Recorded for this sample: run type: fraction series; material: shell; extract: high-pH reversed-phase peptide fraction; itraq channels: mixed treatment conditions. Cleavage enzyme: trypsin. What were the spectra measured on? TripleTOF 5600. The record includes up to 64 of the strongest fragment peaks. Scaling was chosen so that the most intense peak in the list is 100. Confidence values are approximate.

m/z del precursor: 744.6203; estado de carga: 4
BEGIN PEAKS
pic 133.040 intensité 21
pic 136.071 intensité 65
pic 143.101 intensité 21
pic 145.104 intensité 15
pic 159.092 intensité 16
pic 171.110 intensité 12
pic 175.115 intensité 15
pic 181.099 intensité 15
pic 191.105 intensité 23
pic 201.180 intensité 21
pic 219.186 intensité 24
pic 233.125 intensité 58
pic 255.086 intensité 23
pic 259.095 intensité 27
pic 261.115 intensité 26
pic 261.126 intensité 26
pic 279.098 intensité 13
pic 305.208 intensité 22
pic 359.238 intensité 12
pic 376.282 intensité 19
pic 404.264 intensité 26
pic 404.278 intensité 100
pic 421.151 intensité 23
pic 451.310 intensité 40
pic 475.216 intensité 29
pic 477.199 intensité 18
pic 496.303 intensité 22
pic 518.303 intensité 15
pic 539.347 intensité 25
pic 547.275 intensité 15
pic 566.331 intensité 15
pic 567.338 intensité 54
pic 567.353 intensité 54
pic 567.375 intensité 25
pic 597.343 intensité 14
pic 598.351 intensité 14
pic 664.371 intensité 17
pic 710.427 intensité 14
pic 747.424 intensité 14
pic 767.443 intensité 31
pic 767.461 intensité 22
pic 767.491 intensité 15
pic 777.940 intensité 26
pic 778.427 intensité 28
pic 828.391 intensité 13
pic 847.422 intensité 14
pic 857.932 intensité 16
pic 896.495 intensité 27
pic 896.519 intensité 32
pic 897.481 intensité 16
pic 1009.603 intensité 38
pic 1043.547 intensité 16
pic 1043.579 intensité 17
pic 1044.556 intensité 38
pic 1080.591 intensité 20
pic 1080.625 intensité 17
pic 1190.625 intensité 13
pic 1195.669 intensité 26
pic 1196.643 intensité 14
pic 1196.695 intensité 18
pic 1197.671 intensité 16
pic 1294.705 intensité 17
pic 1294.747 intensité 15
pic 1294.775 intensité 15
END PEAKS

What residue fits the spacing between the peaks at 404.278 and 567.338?
Here the gap is 163.060, a match for tyrosine (Y) with its residue mass of 163.063.

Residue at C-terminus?
Arginine (R).

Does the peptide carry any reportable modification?
Yes, namely an iTRAQ 8-plex tag on the N-terminus and carbamidomethylation on C9.

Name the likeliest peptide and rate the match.
[iTRAQ8plex]-VYPTYDFAC[Carbamidomethyl]PYVDAIEGITHALR
Confidence: 0.99
Other possibilities: none

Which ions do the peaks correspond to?
359.24 is y3; 376.28 is a1; 404.28 is b1; 421.15 is int. C[Carbamidomethyl]PY; 475.22 is int. PYVD; 477.20 is int. PTYD; 496.30 is y4; 539.35 is a2; 567.34 is b2; 597.34 is y5; 710.43 is y6; 747.42 is b4-18; 767.44 is y7; 857.93 is y15^2; 896.50 is y8; 1043.55 is b6; 1080.63 is y10; 1190.63 is b7; 1294.71 is y12

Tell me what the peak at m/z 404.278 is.
m/z 404.278 is labelled b1, which refers to the first residue (V), charge 1+.

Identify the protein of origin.
glutamate--tRNA ligase (Ahy_A09g045063, A0A445BLF5), residues 980 to 1002; the same sequence is also encoded elsewhere (other genes: 1).

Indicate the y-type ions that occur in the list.
y3, y4, y5, y6, y7, y8, y10, y12 and y15.

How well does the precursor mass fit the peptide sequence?
-10.8 ppm, based on a calculated m/z of 744.6283.